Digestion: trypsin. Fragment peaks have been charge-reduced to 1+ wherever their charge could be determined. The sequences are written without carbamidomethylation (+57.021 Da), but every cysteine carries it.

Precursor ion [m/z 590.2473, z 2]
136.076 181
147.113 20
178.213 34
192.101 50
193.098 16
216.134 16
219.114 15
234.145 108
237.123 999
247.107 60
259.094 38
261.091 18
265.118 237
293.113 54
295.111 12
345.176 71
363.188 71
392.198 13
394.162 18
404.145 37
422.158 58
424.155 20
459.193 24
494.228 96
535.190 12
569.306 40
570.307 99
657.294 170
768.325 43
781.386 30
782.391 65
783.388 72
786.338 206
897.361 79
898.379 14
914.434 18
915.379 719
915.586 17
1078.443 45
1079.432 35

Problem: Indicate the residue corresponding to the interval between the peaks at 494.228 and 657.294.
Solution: The residue matching the gap of 163.066 is tyrosine (Y), residue mass 163.063.

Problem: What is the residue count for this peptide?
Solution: Length: 9 residues.

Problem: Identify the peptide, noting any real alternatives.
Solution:
1. TYEEYMESK	confident, 99%

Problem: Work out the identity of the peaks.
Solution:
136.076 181 imm. Y
147.113 20 y1
178.213 34 n/a
192.101 50 n/a
193.098 16 n/a
216.134 16 y2-H2O
219.114 15 n/a
234.145 108 y2
237.123 999 a2
247.107 60 b2-H2O
259.094 38 EE internal
261.091 18 ME internal
265.118 237 b2
293.113 54 YE internal
295.111 12 YM internal
345.176 71 y3-H2O
363.188 71 y3
392.198 13 n/a
394.162 18 b3
404.145 37 YEE-H2O internal
422.158 58 YEE internal
424.155 20 EYM internal
459.193 24 n/a
494.228 96 y4
535.190 12 n/a
569.306 40 n/a
570.307 99 n/a
657.294 170 y5
768.325 43 y6-H2O
781.386 30 n/a
782.391 65 n/a
783.388 72 n/a
786.338 206 y6
897.361 79 y7-H2O
898.379 14 n/a
914.434 18 n/a
915.379 719 y7
915.586 17 n/a
1078.443 45 y8
1079.432 35 n/a

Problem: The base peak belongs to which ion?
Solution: m/z 237.123 corresponds to a2, i.e. the first 2 residues (TY), charge 1+, minus CO.